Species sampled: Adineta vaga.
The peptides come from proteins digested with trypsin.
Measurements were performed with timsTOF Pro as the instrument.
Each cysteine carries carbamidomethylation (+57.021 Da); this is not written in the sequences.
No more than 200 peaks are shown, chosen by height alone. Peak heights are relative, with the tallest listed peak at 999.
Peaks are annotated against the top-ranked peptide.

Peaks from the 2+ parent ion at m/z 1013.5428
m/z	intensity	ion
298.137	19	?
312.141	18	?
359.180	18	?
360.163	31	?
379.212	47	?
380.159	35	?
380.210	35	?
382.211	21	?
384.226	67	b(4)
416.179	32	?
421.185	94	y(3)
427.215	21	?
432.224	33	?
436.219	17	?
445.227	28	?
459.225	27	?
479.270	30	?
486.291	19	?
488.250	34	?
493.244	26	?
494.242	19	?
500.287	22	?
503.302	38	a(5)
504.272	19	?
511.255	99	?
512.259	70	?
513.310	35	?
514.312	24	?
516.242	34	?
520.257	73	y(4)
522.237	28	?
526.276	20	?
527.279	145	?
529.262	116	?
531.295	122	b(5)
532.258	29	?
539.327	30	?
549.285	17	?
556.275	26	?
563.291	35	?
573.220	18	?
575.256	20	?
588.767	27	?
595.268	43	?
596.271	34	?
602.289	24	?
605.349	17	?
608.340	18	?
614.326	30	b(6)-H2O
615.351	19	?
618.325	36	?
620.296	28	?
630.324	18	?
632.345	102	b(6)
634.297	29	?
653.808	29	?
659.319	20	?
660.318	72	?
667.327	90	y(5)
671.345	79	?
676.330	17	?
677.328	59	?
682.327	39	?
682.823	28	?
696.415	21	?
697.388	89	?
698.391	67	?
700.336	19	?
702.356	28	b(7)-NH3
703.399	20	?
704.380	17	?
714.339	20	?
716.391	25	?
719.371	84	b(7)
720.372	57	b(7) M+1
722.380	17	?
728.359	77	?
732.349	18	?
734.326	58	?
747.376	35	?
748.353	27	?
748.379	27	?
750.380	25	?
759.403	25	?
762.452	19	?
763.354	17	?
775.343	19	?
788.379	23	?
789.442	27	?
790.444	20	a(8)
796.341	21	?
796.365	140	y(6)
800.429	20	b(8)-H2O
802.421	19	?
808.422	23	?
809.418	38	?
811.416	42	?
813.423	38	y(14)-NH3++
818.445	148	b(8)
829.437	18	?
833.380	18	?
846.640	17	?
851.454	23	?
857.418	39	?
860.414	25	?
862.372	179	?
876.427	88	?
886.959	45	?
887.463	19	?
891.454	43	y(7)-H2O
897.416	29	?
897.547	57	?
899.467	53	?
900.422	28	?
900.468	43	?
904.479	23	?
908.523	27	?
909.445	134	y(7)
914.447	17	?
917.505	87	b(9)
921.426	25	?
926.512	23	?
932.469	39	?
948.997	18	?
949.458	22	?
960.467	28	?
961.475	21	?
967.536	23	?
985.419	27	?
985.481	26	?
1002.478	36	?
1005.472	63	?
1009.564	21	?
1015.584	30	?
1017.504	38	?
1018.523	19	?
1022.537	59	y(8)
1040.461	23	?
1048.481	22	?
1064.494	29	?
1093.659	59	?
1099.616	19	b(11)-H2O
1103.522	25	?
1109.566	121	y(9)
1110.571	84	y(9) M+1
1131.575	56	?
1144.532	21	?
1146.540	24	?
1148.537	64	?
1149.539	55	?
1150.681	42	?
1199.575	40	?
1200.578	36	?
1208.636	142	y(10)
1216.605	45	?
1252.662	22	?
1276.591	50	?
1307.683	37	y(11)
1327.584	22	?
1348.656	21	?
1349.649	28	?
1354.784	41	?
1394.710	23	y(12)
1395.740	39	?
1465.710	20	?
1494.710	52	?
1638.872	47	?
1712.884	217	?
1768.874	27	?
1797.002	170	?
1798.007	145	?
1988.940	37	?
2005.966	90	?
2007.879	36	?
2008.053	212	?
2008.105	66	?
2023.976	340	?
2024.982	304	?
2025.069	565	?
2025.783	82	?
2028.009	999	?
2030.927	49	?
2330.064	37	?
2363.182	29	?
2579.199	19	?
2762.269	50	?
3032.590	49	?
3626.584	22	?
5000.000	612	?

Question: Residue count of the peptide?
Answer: 18 residues long.

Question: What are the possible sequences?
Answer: VGVQFTSVVSLIEFVNCK
Chance of being right: 0.99
Could also be: none

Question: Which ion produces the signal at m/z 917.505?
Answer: m/z 917.505 is due to b(9), that is, the first 9 residues (VGVQFTSVV), charge 1+.

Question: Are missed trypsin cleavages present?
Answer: No missed cleavages.